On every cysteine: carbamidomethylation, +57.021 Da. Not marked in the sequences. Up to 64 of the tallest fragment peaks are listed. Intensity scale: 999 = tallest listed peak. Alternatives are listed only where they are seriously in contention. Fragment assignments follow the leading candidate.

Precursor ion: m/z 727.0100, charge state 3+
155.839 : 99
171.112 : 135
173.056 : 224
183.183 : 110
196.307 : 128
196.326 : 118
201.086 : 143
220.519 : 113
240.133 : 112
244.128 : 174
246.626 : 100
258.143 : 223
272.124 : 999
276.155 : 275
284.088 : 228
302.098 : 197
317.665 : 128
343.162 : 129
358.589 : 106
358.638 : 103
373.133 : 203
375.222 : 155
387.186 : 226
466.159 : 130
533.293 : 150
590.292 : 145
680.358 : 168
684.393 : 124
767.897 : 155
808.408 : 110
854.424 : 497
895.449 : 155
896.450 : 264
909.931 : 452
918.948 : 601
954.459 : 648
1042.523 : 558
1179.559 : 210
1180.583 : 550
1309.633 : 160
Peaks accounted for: {"internal VA": 171.112, "b2": 173.056, "internal AE": 201.086, "a3": 244.128, "y2-H2O": 258.143, "b3": 272.124, "y2": 276.155, "internal EGD-H2O": 284.088, "internal EGD": 302.098, "b4": 343.162, "internal AEGD": 373.133, "y3": 375.222, "internal GTVE": 387.186, "y5": 533.293, "y10++": 590.292, "y6": 680.358, "y13++": 767.897, "y7": 808.408, "y8": 895.449, "y8 isotope": 896.450, "y16-NH3++": 909.931, "y9": 1042.523}
Call: GDVAEGDLIEHFSQFGTVEK as its M+1 isotope (moderate); GDVAEGDLIEHFSQ[Deamidated]FGTVEK (very weak)

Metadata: Sample conditions: run type: standard. Fragmentation = HCD. The sample consists of synthetic peptides.